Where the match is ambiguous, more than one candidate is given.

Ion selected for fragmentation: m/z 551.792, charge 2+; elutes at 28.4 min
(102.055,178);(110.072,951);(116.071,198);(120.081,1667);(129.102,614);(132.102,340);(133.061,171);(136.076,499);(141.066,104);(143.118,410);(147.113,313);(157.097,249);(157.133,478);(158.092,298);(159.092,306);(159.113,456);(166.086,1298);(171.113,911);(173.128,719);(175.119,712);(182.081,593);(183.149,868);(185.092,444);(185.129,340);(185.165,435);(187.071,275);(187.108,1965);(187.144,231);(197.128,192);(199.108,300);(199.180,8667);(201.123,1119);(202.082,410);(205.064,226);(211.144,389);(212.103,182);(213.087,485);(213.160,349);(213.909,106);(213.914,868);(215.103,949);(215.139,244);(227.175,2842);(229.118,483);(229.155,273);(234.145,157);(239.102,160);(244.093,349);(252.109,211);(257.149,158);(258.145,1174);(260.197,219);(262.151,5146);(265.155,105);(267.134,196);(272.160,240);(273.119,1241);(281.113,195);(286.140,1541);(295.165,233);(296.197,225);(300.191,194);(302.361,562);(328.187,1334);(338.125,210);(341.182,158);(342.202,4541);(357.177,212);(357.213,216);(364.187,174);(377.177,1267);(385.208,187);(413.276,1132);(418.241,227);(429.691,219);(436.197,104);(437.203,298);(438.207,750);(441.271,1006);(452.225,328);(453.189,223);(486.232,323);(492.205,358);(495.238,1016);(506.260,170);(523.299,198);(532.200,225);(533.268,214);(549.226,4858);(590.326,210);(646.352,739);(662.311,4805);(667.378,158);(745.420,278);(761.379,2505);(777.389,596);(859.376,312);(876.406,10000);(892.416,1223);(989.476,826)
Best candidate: LIDVLGDDSR
Confidence: firm, 99%
Not ruled out: -
Modifications: none | Formula: C46H79N13O18 | Backbone bonds with an ion: 8 of 9 | Protein match: Histidine--tRNA ligase (hisS, Q5ZV96) | Residues: 226-235 | Taxon: Legionella pneumophila | Neutral mass: 1101.569 Da
Identified fragments: 876.406 is y8 | 199.180 is a2 | 262.151 is y2 | 549.226 is y5 | 662.311 is y6 | 342.202 is b3 | 227.175 is b2 | 761.379 is y7 | 187.108 is int(DV-CO) | 286.140 is int(LGD) | 328.187 is int(IDV) | 377.177 is y3 | 413.276 is a4 | 201.123 is int(ID-CO) | 441.271 is b4 | 215.103 is int(DV) | 171.113 is int(LG) | 175.119 is y1 | 229.118 is int(ID) | 185.165 is int(VL-CO) | 143.118 is int(LG-CO) | 492.205 is y4 | 213.160 is int(VL) | 859.376 is y8-NH3 | 158.092 is y1-NH3 | 532.200 is y5-NH3 | 385.208 is int(DVLG)

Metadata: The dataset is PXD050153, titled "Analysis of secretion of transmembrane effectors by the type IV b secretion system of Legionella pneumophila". The sample derives from Legionella pneumophila. Proteins were proteolysed with trypsin. Setup: Q Exactive, HCD.